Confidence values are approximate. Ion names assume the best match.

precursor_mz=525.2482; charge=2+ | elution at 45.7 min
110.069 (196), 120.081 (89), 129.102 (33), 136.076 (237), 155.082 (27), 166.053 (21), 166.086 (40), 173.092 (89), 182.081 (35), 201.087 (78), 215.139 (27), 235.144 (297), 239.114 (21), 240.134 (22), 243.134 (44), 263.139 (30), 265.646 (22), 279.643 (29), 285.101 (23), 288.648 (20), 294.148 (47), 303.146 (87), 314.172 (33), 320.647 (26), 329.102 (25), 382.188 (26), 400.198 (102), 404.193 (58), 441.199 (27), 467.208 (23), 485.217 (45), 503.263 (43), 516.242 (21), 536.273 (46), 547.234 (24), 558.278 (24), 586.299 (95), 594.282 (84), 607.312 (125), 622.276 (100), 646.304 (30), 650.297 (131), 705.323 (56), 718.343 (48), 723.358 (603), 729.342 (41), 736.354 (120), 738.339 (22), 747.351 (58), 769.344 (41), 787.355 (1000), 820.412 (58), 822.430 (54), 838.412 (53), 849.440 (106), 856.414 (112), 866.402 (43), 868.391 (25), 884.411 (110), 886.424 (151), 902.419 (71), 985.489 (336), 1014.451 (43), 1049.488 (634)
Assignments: 166.086 y1, 303.146 y2, 404.193 y3, 503.263 y4, 650.297 y5, 787.355 y6, 886.424 y7, 263.139 b2, 400.198 b3, 547.234 b4, 646.304 b5, 747.351 b6, 884.411 b7, 586.299 y5-CH4SO, 723.358 y6-CH4SO, 769.344 y6-H2O, 822.430 y7-CH4SO, 382.188 b3-H2O, 729.342 b6-H2O, 820.412 b7-CH4SO, 866.402 b7-H2O, 235.144 a2, 856.414 a7, 516.242 precursor-H2O(2+), 1049.488 precursor, 239.114 int. TH, 285.101 int. HM(ox), 485.217 int. HM(ox)VT, 110.069 immonium H, 120.081 immonium F, 136.076 immonium Y
Best candidate: YVHM(ox)VTHF
Estimated probability: 0.99
Chemical formula: C49H68N12O12S
Mass error: +1.7 ppm
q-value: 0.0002
Source protein: Bax inhibitor 1 (TMBIM6, P55061)
Taxon: Homo sapiens
Measured neutral mass: 1048.482 Da
Another precursor seems to contribute: AEIEALEKM(ox), charge 2, m/z 525.26; its peaks: 166.053 y1, 201.087 b2, 294.148 y2, 314.172 b3, 536.273 y4, 607.312 y5, 736.354 y6, 849.440 y7

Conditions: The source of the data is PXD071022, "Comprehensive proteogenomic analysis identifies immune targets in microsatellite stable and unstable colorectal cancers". The sample derives from Homo sapiens. Conditions of this sample: material: primary tumor tissue (sigmoid colon); clinical group: colon adenocarcinoma; extract: HLA class I peptides (W6/32 immunoprecipitation). Sample preparation did not include digestion with a protease. Acquisition instrument: Orbitrap Ascend.